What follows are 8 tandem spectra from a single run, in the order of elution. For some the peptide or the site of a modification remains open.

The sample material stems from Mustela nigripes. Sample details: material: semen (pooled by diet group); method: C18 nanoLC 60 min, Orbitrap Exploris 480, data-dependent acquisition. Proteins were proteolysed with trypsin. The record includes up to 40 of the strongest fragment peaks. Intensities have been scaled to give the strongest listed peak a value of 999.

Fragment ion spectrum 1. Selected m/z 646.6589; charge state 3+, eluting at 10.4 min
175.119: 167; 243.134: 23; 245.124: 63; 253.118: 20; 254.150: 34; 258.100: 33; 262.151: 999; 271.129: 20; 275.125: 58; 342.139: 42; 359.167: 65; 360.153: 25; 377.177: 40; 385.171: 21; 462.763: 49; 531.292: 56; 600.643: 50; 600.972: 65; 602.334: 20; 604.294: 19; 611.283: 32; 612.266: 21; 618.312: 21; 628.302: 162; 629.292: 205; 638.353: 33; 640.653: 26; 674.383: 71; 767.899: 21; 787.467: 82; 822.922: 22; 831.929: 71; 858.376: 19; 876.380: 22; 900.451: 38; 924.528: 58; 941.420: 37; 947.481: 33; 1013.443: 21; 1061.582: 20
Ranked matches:
* HHEEEITHHLKEIER as its M+1 isotope, probability 99%
Molecular formula: C83H129N27O27; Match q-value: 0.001
Identified fragments: 175.119 = y1+ | 674.383 = y5+ | 787.467 = y6+ | 924.528 = y7+ | 462.763 = y7++ | 1061.582 = y8+ | 531.292 = y8++ | 638.353 = y10++ | 831.929 = y13++ | 900.451 = y14++ | 275.125 = b2+ | 876.380 = b7+ | 1013.443 = b8+ | 822.922 = y13-H2O++ | 258.100 = b4-H2O++ | 858.376 = b7-H2O+ | 640.653 = parent-NH3+++

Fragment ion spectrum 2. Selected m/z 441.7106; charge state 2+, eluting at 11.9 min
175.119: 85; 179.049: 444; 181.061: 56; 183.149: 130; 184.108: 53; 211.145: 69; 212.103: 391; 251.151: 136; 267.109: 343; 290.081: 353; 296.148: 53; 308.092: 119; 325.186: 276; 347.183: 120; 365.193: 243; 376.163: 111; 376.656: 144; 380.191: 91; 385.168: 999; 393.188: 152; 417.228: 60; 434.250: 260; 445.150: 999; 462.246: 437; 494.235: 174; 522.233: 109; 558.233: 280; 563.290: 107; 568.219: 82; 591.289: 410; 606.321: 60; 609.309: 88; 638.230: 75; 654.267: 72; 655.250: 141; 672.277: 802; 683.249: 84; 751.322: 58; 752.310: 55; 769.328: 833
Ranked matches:
* IPNIHEC[Carbamidomethyl], probability 99%
Molecular formula: C37H59N11O12S; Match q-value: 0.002
Identified fragments: 179.049 = y1+ | 308.092 = y2+ | 445.150 = y3+ | 558.233 = y4+ | 672.277 = y5+ | 769.328 = y6+ | 385.168 = y6++ | 211.145 = b2+ | 325.186 = b3+ | 290.081 = y2-H2O+ | 654.267 = y5-H2O+ | 655.250 = y5-NH3+ | 751.322 = y6-H2O+ | 752.310 = y6-NH3+ | 376.163 = y6-H2O++ | 376.656 = y6-NH3++ | 183.149 = a2+ | 184.108 = internal PN-CO | 212.103 = internal PN | 251.151 = internal IH | 267.109 = internal HE | 365.193 = internal NIH | 380.191 = internal IHE | 462.246 = internal PNIH | 494.235 = internal NIHE | 591.289 = internal PNIHE

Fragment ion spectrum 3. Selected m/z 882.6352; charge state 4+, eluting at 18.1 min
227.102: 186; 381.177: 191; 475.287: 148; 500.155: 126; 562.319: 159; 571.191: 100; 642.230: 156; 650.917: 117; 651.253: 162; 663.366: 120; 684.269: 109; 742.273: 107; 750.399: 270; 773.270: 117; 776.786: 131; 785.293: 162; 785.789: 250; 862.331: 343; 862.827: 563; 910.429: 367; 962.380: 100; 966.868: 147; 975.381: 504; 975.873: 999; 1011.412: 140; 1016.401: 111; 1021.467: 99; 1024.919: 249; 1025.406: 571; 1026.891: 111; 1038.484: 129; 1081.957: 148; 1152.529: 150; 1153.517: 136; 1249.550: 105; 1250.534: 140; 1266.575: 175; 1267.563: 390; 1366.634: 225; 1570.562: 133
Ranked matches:
* C[Carbamidomethyl]SHDAAMSQN[Deamidated]HQDSPGPEVIVNNQC[Carbamidomethyl]STSSLQK, probability 60%
* C[Carbamidomethyl]SHDAAMSQNHQ[Deamidated]DSPGPEVIVNNQC[Carbamidomethyl]STSSLQK, probability 10%
* C[Carbamidomethyl]SHDAAMSQ[Deamidated]NHQDSPGPEVIVNNQC[Carbamidomethyl]STSSLQK, probability 10%
* C[Carbamidomethyl]SHDAAMSQNHQDSPGPEVIVNN[Deamidated]QC[Carbamidomethyl]STSSLQK, probability 5%
Positional isomers that this scan does not fully resolve.
Identified fragments for the leading candidate: 475.287 = y4+ | 562.319 = y5+ | 663.366 = y6+ | 750.399 = y7+ | 910.429 = y8+ | 1038.484 = y9+ | 1152.529 = y10+ | 1266.575 = y11+ | 500.155 = b4+ | 571.191 = b5+ | 642.230 = b6+ | 773.270 = b7+ | 742.273 = b13++ | 1570.562 = b14+ | 785.789 = b14++ | 862.827 = b16++ | 975.873 = b18++ | 650.917 = b18+++ | 1025.406 = b19++ | 1021.467 = y9-NH3+ | 1249.550 = y11-NH3+ | 776.786 = b14-H2O++ | 966.868 = b18-H2O++ | 1016.401 = b19-H2O++ | 227.102 = internal PE | 381.177 = internal PGPE | 651.253 = b18+++ isotope

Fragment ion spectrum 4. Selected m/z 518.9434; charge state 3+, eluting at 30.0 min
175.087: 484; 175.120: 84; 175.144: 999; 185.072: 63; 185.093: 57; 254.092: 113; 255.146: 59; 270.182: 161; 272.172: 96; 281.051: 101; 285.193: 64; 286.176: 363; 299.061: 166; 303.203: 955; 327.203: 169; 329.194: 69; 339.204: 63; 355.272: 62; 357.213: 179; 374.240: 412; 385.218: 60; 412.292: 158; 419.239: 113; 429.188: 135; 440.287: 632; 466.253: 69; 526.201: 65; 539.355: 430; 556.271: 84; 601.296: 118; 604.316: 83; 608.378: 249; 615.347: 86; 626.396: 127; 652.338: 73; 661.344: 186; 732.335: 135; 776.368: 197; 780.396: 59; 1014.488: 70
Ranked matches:
* KLIYNFN[Deamidated]GGQFPR, probability 80%
Identified fragments: 175.120 = y1+ | 272.172 = y2+ | 419.239 = y3+ | 604.316 = y5+ | 661.344 = y6+ | 776.368 = y7+ | 355.272 = b3+ | 255.146 = y2-NH3+ | 615.347 = b5-NH3+

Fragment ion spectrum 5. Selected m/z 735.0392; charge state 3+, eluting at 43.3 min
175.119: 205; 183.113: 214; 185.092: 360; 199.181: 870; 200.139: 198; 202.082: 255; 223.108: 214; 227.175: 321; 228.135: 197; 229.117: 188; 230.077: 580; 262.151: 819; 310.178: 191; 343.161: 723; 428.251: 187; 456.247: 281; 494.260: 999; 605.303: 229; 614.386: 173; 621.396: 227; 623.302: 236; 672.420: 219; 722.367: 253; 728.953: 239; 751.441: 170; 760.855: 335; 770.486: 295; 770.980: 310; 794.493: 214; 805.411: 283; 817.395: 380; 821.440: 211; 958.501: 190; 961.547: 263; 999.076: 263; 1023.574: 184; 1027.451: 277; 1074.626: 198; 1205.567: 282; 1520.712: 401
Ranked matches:
* ILDNLISDLSC[Carbamidomethyl]HVVEPSYK as its M+1 isotope, probability 95%
Molecular formula: C97H156N24O32S; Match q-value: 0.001
Identified fragments: 310.178 = y2+ | 494.260 = y4+ | 623.302 = y5+ | 722.367 = y6+ | 821.440 = y7+ | 958.501 = y8+ | 1205.567 = y10+ | 1520.712 = y13+ | 760.855 = y13++ | 817.395 = y14++ | 227.175 = b2+ | 456.247 = b4+ | 605.303 = y5-H2O+ | 751.441 = b7-H2O+ | 199.181 = a2+ | 428.251 = a4+ | 185.092 = internal PS | 200.139 = internal NL-CO | 202.082 = internal DN-CO | 228.135 = internal NL | 229.117 = internal LD | 230.077 = internal DN | 343.161 = internal LDN

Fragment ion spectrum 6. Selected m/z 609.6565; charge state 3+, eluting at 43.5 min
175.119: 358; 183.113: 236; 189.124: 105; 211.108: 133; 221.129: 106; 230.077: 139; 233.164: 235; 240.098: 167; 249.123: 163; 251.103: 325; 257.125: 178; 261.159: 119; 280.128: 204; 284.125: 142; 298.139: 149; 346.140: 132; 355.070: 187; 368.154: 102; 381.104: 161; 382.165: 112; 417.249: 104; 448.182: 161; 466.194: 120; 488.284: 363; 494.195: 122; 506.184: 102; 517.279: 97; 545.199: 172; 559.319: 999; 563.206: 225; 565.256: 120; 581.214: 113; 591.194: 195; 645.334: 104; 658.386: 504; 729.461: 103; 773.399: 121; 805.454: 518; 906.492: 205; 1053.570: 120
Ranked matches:
* LFQQQQFTFVAALER as its M+1 isotope, probability 98%
Molecular formula: C85H128N22O23; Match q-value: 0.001
Identified fragments: 175.119 = y1+ | 417.249 = y3+ | 488.284 = y4+ | 559.319 = y5+ | 658.386 = y6+ | 805.454 = y7+ | 1053.570 = y9+ | 261.159 = b2+ | 517.279 = b4+ | 645.334 = b5+ | 773.399 = b6+ | 233.164 = a2+ | 221.129 = internal FT-CO | 249.123 = internal FT | 257.125 = internal QQ

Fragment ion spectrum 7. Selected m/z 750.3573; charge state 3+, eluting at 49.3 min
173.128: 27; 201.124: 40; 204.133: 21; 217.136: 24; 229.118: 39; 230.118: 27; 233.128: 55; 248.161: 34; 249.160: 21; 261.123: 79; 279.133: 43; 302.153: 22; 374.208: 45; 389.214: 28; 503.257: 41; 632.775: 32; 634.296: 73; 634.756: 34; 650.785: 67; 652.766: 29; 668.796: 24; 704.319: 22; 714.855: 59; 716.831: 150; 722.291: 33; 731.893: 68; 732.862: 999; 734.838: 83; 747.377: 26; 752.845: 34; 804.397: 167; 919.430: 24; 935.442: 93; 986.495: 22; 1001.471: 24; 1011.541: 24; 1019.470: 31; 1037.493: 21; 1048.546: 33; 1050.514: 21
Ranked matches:
* LDYAGSDLTTYLMGLMNNAGK as its M+1 isotope, probability 99%
Molecular formula: C97H154N24O33S2; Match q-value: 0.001
Identified fragments: 204.133 = y2+ | 389.214 = y4+ | 503.257 = y5+ | 634.296 = y6+ | 747.377 = y7+ | 804.397 = y8+ | 935.442 = y9+ | 229.118 = b2+ | 722.291 = b7+ | 1001.471 = y19-H2O++ | 1019.470 = b10-H2O+ | 201.124 = a2+ | 302.153 = internal LMG

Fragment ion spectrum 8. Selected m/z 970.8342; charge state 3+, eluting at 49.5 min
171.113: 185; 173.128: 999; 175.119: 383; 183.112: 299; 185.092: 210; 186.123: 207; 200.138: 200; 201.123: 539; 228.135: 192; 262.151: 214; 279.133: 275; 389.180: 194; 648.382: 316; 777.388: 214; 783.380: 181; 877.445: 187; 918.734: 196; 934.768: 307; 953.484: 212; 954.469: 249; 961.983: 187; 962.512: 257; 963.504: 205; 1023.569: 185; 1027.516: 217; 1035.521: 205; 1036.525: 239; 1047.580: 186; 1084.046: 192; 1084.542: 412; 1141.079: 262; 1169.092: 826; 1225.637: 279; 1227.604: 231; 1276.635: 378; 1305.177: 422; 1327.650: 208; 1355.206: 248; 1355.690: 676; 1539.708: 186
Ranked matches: no peptide assigned